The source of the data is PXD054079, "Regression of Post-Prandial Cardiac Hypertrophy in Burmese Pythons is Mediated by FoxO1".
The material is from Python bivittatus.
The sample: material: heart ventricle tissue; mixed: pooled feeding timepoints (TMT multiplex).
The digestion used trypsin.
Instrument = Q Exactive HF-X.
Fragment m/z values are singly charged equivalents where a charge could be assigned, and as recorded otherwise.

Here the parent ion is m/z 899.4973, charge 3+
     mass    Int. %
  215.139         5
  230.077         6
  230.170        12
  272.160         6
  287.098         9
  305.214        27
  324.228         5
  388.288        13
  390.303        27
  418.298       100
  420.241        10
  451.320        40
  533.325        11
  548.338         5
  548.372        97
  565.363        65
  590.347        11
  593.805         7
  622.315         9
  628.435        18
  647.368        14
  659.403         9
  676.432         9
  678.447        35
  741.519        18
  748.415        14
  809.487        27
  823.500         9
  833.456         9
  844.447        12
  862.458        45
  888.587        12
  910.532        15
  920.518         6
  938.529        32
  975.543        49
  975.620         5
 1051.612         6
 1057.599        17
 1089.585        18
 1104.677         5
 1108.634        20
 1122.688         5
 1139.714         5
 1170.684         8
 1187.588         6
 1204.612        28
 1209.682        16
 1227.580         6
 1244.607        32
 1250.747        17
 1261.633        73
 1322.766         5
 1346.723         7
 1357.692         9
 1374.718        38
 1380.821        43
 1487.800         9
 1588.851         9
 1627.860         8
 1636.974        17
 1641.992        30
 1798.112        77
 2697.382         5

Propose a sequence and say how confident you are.
[+304.2071]-DLGGTNLNDGLLTGIEMLNK[+304.2071] [99%]

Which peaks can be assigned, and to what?
215.139: int LT
230.077: int ND
272.160: int LTG
287.098: int NDG
305.214: cleaved tag
420.241: b1
451.320: y1
533.325: b2
548.338: y2-NH3
565.363: y2
590.347: b3
647.368: b4
678.447: y3
748.415: b5
809.487: y4
844.447: b6-H2O
862.458: b6
920.518: y5-H2O
938.529: y5
975.543: b7
1051.612: y6
1089.585: b8
1108.634: y7
1187.588: b9-NH3
1204.612: b9
1209.682: y8
1244.607: b10-NH3
1261.633: b10
1322.766: y9
1346.723: a11
1357.692: b11-NH3
1374.718: b11
1487.800: b12
1588.851: b13
1627.860: b14-H2O